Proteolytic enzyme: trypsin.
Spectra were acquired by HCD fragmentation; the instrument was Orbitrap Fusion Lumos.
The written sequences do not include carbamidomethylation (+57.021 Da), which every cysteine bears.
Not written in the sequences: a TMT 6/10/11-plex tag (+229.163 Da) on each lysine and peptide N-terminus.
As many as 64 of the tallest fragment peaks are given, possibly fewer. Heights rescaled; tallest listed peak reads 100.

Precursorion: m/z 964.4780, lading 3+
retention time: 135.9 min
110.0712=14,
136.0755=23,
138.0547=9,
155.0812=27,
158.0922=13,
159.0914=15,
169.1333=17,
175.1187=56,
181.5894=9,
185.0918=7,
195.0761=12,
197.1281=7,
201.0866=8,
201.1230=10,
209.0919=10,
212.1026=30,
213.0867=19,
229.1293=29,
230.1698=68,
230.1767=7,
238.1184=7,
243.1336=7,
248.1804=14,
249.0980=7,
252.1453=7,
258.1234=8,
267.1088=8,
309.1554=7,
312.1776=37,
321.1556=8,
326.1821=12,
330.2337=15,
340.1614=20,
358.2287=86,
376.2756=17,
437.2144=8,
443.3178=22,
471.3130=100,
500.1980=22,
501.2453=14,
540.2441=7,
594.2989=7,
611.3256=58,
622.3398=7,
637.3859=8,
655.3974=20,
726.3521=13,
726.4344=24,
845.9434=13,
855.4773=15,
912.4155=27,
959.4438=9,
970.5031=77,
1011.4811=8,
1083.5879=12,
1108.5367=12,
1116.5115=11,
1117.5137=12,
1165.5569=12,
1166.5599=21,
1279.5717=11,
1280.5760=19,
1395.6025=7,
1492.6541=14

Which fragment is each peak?
y1+ +R = 175.12, y2+ +H = 312.18, y5+ +GLE = 611.33, y6+ +D = 726.35, y8+ +GE = 912.42, y9+ +V = 1011.48, y10+ +P = 1108.54, y11+ +G = 1165.56, b1+ +Q = 358.23, b2+ +I = 471.31, b4+ +PS = 655.40, b5+ +A = 726.43, b6+ +E = 855.48, b7+ +D = 970.50, b8+ +L = 1083.59, y1-NH3+ = 158.09, y5-NH3+ = 594.30, b4-H2O+ = 637.39, a1+ = 330.23, a2+ = 443.32, internal GP = 155.08, internal PV-CO = 169.13, internal PS = 185.09, internal PV = 197.13, internal AE = 201.09, internal LE = 243.13, internal EH-H2O = 249.10, internal EH = 267.11, internal GLEH = 437.21, internal PSAED = 500.20, immonium H = 110.07, cleaved tag = 230.17

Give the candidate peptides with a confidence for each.
1. QIPSAEDLETDAGGLGPVGEDGLEHR, probability 99%

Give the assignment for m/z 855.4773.
Assignment for m/z 855.4773: b6+, i.e. the first 6 residues (QIPSAE), charge 1+.